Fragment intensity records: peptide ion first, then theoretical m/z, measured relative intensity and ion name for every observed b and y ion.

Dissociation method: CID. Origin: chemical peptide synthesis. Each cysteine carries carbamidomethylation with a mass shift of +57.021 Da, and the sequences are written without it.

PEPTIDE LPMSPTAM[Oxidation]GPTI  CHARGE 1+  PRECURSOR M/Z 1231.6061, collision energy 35
387.224 3.0 = y4
526.269 2.0 = b5
534.259 14.0 = y5
605.296 8.0 = y6
627.317 10.0 = b6
698.354 32.0 = b7
706.344 2.0 = y7
803.397 100.0 = y8
845.390 45.0 = b8
890.429 50.0 = y9
902.411 20.0 = b9
1021.469 10.0 = y10
1100.511 36.0 = b11
1118.522 30.0 = y11

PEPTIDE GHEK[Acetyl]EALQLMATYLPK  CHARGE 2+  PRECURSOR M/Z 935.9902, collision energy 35
324.130 12.0 = b3
357.250 35.0 = y3
468.233 4.0 = b8++
494.236 27.0 = b4
520.313 18.0 = y4
524.775 6.0 = b9++
532.794 2.0 = y9++
589.336 2.0 = y10++
590.295 7.0 = b10++
621.361 45.0 = y5
623.278 45.0 = b5
624.855 8.0 = y11++
625.814 4.0 = b11++
676.337 11.0 = b12++
689.376 2.0 = y12++
692.398 65.0 = y6
694.315 60.0 = b6
757.869 7.0 = b13++
774.429 8.0 = y13++
807.400 86.0 = b7
814.411 8.0 = b14++
823.438 81.0 = y7
838.950 21.0 = y14++
862.937 20.0 = b15++
907.479 13.0 = y15++
1048.542 78.0 = b9
1064.581 71.0 = y9
1177.665 53.0 = y10
1179.583 59.0 = b10
1248.702 70.0 = y11
1250.620 52.0 = b11
1351.667 30.0 = b12
1377.745 53.0 = y12
1514.731 23.0 = b13
1547.850 23.0 = y13
1627.815 100.0 = b14
1676.893 32.0 = y14
1724.868 7.0 = b15

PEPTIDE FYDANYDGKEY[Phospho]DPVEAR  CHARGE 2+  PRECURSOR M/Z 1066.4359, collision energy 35
375.199 6.0 = y3
426.166 4.0 = b3
497.203 2.0 = b4
537.730 2.0 = b9++
571.320 100.0 = y5
593.761 5.0 = y9++
611.246 2.0 = b5
622.271 4.0 = y10++
679.785 3.0 = y11++
686.347 10.0 = y6
761.317 3.0 = y12++
774.309 5.0 = b6
781.280 2.0 = b12++
818.338 9.0 = y13++
853.857 47.0 = y14++
879.340 2.0 = b14++
889.336 11.0 = b7
911.370 17.0 = y15++
929.376 10.0 = y7
943.861 3.0 = b15++
979.380 2.0 = b16++
1058.419 8.0 = y8
1186.514 5.0 = y9
1203.495 6.0 = b10
1243.535 41.0 = y10
1358.562 12.0 = y11
1446.525 5.0 = b11
1521.626 6.0 = y12
1561.552 62.0 = b12
1635.669 1.0 = y13
1757.673 4.0 = b14
1886.716 4.0 = b15
1957.753 1.0 = b16

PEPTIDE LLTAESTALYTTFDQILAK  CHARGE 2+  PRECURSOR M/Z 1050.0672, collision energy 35
331.234 2.0 = y3
444.318 3.0 = y4
528.303 4.0 = b5
572.377 5.0 = y5
615.335 4.0 = b6
687.404 9.0 = y6
716.383 4.0 = b7
742.903 1.0 = y13++
787.420 12.0 = b8
834.472 17.0 = y7
850.941 4.0 = y15++
886.459 9.0 = y16++
900.504 18.0 = b9
935.520 23.0 = y8
936.983 14.0 = y17++
993.525 1.0 = y18++
1036.567 56.0 = y9
1063.567 5.0 = b10
1164.615 5.0 = b11
1199.631 100.0 = y10
1265.662 3.0 = b12
1312.715 71.0 = y11
1383.752 52.0 = y12
1412.731 2.0 = b13
1484.800 33.0 = y13
1527.758 4.0 = b14
1571.832 34.0 = y14
1655.816 4.0 = b15
1700.874 10.0 = y15
1768.900 8.0 = b16
1771.911 2.0 = y16
1872.959 1.0 = y17
1881.984 5.0 = b17
1953.021 4.0 = b18

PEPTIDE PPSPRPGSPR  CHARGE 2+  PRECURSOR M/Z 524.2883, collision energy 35
175.119 20.0 = y1
195.113 7.0 = b2
257.143 2.0 = y5++
272.172 6.0 = y2
282.145 11.0 = b3
335.193 2.0 = y6++
379.198 8.0 = b4
383.720 35.0 = y7++
388.706 5.0 = b8++
427.236 100.0 = y8++
475.762 67.0 = y9++
513.278 71.0 = y5
535.299 23.0 = b5
689.373 5.0 = b7
766.432 8.0 = y7
776.405 3.0 = b8
853.464 3.0 = y8
873.458 7.0 = b9
950.517 8.0 = y9

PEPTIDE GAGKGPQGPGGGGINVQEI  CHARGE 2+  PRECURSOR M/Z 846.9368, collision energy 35
314.182 4.0 = b4
371.204 8.0 = b5
468.257 6.0 = b6
546.283 2.0 = b14++
596.315 28.0 = b7
602.314 2.0 = y5
652.839 4.0 = b16++
653.337 20.0 = b8
715.398 17.0 = y6
716.868 31.0 = b17++
750.389 4.0 = b9
754.397 5.0 = y16++
772.420 77.0 = y7
781.390 100.0 = b18++
782.908 37.0 = y17++
807.411 9.0 = b10
818.426 7.0 = y18++
829.441 21.0 = y8
864.432 7.0 = b11
886.463 4.0 = y9
921.454 6.0 = b12
943.484 1.0 = y10
978.475 4.0 = b13
1040.537 18.0 = y11
1091.559 3.0 = b14
1097.559 37.0 = y12
1205.602 2.0 = b15
1304.671 4.0 = b16
1322.670 6.0 = y14
1379.691 12.0 = y15
1432.729 1.0 = b17

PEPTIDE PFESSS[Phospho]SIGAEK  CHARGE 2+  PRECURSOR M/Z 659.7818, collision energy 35
245.128 82.0 = b2
276.155 17.0 = y2
302.669 1.0 = y6++
347.193 11.0 = y3
374.171 64.0 = b3
386.168 4.0 = y7++
404.214 72.0 = y4
429.684 1.0 = y8++
461.203 64.0 = b4
473.200 5.0 = y9++
517.298 25.0 = y5
537.721 9.0 = y10++
548.235 14.0 = b5
604.330 55.0 = y6
611.255 100.0 = y11++
715.233 2.0 = b6
771.328 28.0 = y7
858.360 21.0 = y8
915.350 5.0 = b8
945.392 73.0 = y9
972.371 3.0 = b9
1043.408 5.0 = b10
1074.435 38.0 = y10
1172.451 16.0 = b11
1221.504 19.0 = y11

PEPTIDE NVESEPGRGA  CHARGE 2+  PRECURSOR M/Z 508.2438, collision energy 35
214.119 37.0 = b2
343.161 24.0 = b3
360.199 2.0 = y4
401.688 4.0 = y8++
430.193 15.0 = b4
435.209 12.0 = b8++
451.222 6.0 = y9++
457.252 86.0 = y5
463.720 7.0 = b9++
559.236 33.0 = b5
586.294 10.0 = y6
656.289 2.0 = b6
673.326 42.0 = y7
802.369 100.0 = y8
869.411 3.0 = b8

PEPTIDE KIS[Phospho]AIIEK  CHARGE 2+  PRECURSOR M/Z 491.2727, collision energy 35
147.113 33.0 = y1
240.615 23.0 = b4++
242.186 55.0 = b2
276.155 62.0 = y2
297.157 2.0 = b5++
353.699 4.0 = b6++
389.239 84.0 = y3
409.185 12.0 = b3
418.220 3.0 = b7++
427.225 13.0 = y7++
480.222 15.0 = b4
502.324 20.0 = y4
573.361 100.0 = y5
593.306 48.0 = b5
706.390 43.0 = b6
740.359 90.0 = y6
835.432 57.0 = b7
853.443 41.0 = y7